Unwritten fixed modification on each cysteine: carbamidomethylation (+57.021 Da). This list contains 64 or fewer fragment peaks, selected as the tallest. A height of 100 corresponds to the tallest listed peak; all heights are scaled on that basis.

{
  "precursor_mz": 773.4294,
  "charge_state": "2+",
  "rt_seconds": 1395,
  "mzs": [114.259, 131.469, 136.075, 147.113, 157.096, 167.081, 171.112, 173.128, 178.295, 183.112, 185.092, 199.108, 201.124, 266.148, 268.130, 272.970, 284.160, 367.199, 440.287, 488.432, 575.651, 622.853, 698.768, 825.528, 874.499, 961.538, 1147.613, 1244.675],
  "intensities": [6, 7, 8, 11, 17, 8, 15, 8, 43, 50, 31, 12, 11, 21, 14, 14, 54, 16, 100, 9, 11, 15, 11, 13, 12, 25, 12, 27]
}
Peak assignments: y1 147.113; y4 440.287; y8 874.499; y9 961.538; y11 1147.613; y12 1244.675; y12(2+) 622.853; b2 201.124; b2-18 183.112; b3-18 284.160; a2 173.128; int(PS-28) 157.096; int(PS-18) 167.081; int(TP-28) 171.112; int(PS) 185.092; int(TP) 199.108
Candidate: VTTPSVSSVFTPPVK
Confidence in the match: near certain, 99%
Runners-up: none in contention
Modified residues: none
Calculated mass: 1544.8450 Da
Error: -0.5 ppm
Cleavages seen: 7 of 14
Measured neutral mass: 1544.844 Da
Order not fixed by the main ion series: V1-T2, S5-V6, S8-T11, P12-V14

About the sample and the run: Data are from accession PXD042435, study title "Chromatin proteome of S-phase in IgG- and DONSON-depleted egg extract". The sample originates from Xenopus laevis. Sample details: material: egg extract replicating chromatin; fraction: band 09. The sample was digested using trypsin. Spectrometer: Orbitrap Fusion Lumos.